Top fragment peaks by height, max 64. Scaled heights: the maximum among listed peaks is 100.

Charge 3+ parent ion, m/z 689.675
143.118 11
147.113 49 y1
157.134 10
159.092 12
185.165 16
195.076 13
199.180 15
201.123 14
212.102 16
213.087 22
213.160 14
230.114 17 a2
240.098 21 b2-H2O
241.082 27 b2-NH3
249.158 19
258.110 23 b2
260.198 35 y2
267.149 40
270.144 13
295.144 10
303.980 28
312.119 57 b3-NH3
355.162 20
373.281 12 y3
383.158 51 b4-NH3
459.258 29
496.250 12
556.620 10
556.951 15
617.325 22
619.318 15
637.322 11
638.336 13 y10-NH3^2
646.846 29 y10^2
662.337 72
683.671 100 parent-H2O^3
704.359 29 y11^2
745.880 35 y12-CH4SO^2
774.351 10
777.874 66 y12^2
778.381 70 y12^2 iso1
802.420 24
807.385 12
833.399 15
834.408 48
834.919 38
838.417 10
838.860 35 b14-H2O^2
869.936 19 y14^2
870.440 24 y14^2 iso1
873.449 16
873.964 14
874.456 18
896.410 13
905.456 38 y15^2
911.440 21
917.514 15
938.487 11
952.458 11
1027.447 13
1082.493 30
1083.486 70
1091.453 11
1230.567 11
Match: QEAAIM[Oxidation]DYNRDIEEILK, probability 99%
Mods: oxidation on M6 | Chemical formula: C88H143N23O32S | Bonds covered: 8 of 16 | Precursor neutral mass: 2066.003 Da | Order not shown by the fragments: Q1-E2, A4-I5, Y8-E14

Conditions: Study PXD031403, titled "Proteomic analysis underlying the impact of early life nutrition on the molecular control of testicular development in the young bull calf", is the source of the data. This sample is of Bos taurus origin. Sample conditions: material: testes parenchyma. Digestion: trypsin. Which instrument and fragmentation? Q Exactive and HCD.